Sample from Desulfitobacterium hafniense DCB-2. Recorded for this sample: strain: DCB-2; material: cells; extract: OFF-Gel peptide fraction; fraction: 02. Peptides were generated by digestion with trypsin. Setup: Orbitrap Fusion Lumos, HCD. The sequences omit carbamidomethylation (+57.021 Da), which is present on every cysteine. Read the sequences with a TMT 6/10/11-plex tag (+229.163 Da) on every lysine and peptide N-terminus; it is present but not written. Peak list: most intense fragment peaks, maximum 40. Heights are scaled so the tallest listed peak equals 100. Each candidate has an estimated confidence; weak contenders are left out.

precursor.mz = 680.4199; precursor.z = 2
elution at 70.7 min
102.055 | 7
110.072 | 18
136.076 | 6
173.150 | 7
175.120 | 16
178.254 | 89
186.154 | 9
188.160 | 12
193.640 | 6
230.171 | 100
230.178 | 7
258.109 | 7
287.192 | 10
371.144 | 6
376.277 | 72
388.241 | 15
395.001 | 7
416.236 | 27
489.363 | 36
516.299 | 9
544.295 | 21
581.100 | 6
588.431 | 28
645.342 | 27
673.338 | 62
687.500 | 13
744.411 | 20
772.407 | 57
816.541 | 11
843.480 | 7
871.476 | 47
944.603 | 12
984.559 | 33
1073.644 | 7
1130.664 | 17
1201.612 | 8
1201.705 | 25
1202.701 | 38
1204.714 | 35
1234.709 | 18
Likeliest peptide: GQ[+0.9840]QEVVIK
Posterior probability: 0.99
Lower-ranked matches: -
Modifications: deamidation on Q2
Chemical formula: C55[13C]8H108N12[15N]2O18
Error: +5.7 ppm
Explained intensity: 65%
Bonds covered: 7 of 7
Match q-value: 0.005
Organism: Desulfitobacterium hafniense
Peak identities:
102.055: Imm-E
230.171: tag ion
258.109: int. Q[+0.9840]Q
287.192: b1
376.277: y1
388.241: a2
416.236: b2
489.363: y2
516.299: a3
544.295: b3
588.431: y3
645.342: a4
673.338: b4
687.500: y4
744.411: a5
772.407: b5
816.541: y5
843.480: a6
871.476: b6
944.603: y6
984.559: b7
1073.644: y7